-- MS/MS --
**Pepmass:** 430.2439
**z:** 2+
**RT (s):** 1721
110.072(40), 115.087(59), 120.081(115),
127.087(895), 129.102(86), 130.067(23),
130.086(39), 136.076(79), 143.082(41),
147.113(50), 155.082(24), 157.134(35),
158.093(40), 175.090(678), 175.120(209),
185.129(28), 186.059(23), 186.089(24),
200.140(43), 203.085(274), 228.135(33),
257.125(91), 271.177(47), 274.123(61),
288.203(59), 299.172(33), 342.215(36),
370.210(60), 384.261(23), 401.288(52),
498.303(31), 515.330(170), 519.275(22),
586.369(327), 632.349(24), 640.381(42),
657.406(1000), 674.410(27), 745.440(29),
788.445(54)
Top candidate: AMAANLLR
Confidence: confident
Alternatives: none in contention
Molecular formula: C36H66N12O10S
Calculated monoisotopic mass: 858.4746 Da
Error: -1.5 ppm
Cleavages seen: 7 of 7
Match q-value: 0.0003
Measured neutral mass: 858.473 Da
Residues the ladder does not order: none
Matched peaks: 175.120: y1; 288.203: y2; 401.288: y3; 515.330: y4; 586.369: y5; 657.406: y6; 788.445: y7; 203.085: b2; 274.123: b3; 158.093: y1-NH3; 271.177: y2-NH3; 384.261: y3-NH3; 498.303: y4-NH3; 640.381: y6-NH3; 175.090: a2; 115.087: int AA-CO; 143.082: int AA; 186.089: int AN; 200.140: int NL-CO; 228.135: int NL; 257.125: int AAN; 299.172: int ANL; 370.210: int AANL

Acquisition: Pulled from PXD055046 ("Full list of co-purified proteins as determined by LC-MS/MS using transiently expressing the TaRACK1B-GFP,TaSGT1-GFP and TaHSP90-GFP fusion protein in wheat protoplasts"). organism=Triticum aestivum. Experimental condition: material: protoplasts; genotype: transient expression of TaSGT1-GFP; treatment: bait TaSGT1-GFP; time: 16 h after transfection; extract: immunoprecipitation eluate. Proteins were subjected to digestion with trypsin. Tandem mass spectra were obtained by HCD.